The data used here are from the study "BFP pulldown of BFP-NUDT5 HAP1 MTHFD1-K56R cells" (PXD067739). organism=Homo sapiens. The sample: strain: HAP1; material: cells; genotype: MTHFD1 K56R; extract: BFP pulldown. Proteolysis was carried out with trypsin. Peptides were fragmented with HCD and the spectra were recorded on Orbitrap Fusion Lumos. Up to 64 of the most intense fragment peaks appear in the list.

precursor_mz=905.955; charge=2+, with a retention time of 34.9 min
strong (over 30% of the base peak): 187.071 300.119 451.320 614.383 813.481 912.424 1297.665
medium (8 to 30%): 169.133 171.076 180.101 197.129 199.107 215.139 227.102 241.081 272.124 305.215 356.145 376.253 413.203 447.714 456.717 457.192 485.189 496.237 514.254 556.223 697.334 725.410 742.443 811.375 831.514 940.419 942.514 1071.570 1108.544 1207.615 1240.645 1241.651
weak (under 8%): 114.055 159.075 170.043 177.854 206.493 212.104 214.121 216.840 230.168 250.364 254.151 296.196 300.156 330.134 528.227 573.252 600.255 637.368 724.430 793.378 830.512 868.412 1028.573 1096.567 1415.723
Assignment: [+42.0106]-AGELTPEEEAQYK[+304.2071] (prob. 0.99)
PTMs: acetylation on the N-terminus and a TMTpro tag on K13 | Share of listed intensity explained: 67% | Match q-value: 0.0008 | Taxon: Homo sapiens | Observed mass: 1809.895 Da | Stretches of unproven order: P6-E7
Annotated peaks: 187.071 int GE, 300.119 b(3), 614.383 y(2), 451.320 y(1), 1297.665 y(8), 813.481 y(4), 356.145 int PEE, 227.102 int PE, 742.443 y(3), 485.189 int PEEE, 413.203 b(4), 215.139 int LT, 171.076 b(2), 199.107 int TP, 942.514 y(5), 272.124 a(3), 197.129 int LT-H2O, 556.223 int PEEEA, 496.237 b(5)-H2O, 305.215 cleaved tag, 725.410 y(3)-NH3, 514.254 b(5), 457.192 int TPEE, 1071.570 y(6), 300.156 int GEL, 724.430 y(3)-H2O, 159.075 int GE-CO, 114.055 b(1)